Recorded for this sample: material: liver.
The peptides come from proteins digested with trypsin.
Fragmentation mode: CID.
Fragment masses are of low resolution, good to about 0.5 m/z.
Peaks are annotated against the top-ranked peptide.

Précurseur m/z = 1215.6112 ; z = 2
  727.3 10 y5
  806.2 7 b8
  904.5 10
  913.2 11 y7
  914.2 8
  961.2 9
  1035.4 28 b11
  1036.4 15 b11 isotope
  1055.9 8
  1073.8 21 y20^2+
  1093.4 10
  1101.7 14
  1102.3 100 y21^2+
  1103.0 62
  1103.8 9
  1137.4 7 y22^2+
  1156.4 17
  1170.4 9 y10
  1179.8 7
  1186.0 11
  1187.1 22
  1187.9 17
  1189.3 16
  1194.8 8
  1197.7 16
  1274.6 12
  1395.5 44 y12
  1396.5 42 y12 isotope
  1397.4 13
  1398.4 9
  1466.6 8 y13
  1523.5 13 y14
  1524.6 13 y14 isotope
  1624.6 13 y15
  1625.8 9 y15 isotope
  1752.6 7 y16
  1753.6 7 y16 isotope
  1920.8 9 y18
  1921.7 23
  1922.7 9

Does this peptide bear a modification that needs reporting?
Yes. Modification list: carbamidomethylation on the N-terminus.

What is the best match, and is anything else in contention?
[Carbamidomethyl]-VAGPQPAQTGAPQGSLGEYLFER
Confidence: 0.85
Close rivals: another sequence or form [0.15]

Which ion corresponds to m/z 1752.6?
The peak at m/z 1752.6 is y16: the last 16 residues (QTGAPQGSLGEYLFER), charge 1+.

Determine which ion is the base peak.
The peak at m/z 1102.3 belongs to y21^2+, i.e. the last 21 residues (GPQPAQTGAPQGSLGEYLFER), charge 2+.